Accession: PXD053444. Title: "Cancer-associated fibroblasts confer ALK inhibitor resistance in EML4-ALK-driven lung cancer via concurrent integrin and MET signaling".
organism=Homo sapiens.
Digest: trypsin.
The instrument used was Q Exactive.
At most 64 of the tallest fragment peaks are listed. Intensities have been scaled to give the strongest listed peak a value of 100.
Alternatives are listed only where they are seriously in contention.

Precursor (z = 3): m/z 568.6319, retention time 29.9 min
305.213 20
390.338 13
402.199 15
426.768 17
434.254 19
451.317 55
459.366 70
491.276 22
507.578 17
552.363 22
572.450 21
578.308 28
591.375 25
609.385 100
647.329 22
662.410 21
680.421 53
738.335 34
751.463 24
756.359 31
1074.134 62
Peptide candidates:
1) [+304.2071]-ADSC[+57.0215]SQAAGTK[+304.2071] - 99%
Modified residues: a TMTpro tag on the N-terminus, carbamidomethylation on C4 and a TMTpro tag on K11; Intensity explained: 58%; Backbone bonds with an ion: 8 of 10; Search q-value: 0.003; Protein: Splicing factor, arginine/serine-rich 19 (SCAF1, Q9H7N4); Position in protein: 947-957; Protein's organism: Homo sapiens; Observed mass: 1702.874 Da; Residues whose order the peaks leave open: A1-D2, S5-Q6
Assignments: 305.213 cleaved tag, 451.317 y1, 491.276 b2, 552.363 y2, 578.308 b3, 591.375 y3-H2O, 609.385 y3, 662.410 y4-H2O, 680.421 y4, 738.335 b4, 751.463 y5